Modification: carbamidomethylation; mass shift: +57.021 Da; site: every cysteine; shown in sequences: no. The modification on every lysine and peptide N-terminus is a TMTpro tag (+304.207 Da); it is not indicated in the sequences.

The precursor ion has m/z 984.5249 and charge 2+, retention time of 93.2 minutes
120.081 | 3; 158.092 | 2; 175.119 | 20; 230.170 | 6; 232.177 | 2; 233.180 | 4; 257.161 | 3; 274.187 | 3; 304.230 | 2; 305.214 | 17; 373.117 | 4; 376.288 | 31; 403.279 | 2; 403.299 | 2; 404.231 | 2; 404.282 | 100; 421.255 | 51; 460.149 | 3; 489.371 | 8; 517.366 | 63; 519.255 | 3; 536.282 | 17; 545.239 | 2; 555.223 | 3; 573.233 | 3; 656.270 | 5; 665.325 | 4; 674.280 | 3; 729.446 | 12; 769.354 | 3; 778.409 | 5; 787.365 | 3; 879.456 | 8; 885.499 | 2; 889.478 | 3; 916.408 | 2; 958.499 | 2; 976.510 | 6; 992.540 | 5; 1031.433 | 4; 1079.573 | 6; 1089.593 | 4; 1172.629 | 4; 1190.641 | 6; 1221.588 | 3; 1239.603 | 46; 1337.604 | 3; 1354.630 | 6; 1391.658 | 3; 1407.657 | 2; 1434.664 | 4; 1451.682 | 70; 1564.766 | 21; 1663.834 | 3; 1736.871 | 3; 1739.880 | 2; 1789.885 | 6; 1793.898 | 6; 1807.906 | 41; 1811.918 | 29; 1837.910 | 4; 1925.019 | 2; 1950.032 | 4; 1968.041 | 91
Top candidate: VIPDCSLTLEDFVR
Confidence in the match: confident, 99%
Mass error: -0.3 ppm | Bonds covered: 13 of 13 | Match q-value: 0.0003 | Protein match: PHD finger protein 24 (Phf24, A0A8I6GMB9) | Location: 212-225 | Species: Rattus norvegicus | Observed mass: 1967.035 Da | Order taken from the database: none
Peak identities: 175.119 = y1 | 274.187 = y2 | 421.255 = y3 | 536.282 = y4 | 665.325 = y5 | 778.409 = y6 | 879.456 = y7 | 992.540 = y8 | 1079.573 = y9 | 1239.603 = y10 | 1354.630 = y11 | 1451.682 = y12 | 1564.766 = y13 | 404.282 = b1 | 517.366 = b2 | 729.446 = b4 | 889.478 = b5 | 976.510 = b6 | 1089.593 = b7 | 1190.641 = b8 | 158.092 = y1-NH3 | 257.161 = y2-NH3 | 404.231 = y3-NH3 | 519.255 = y4-NH3 | 1221.588 = y10-H2O | 1337.604 = y11-NH3 | 1434.664 = y12-NH3 | 958.499 = b6-H2O | 1172.629 = b8-H2O | 376.288 = a1 | 489.371 = a2 | 1968.041 = precursor | 373.117 = int PDC | 460.149 = int PDCS | 573.233 = int PDCSL | 674.280 = int PDCSLT | 120.081 = F immonium | 305.214 = intact tag

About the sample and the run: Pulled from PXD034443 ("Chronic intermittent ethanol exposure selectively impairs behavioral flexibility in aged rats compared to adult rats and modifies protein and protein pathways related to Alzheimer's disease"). The biological material was derived from Rattus norvegicus. Sample conditions: material: hippocampus; time: aged (70 weeks old at start); tmt mix: ethanol gavage and water gavage rats; fraction: 2. Protein cleavage by trypsin. Instrument = Q Exactive HF.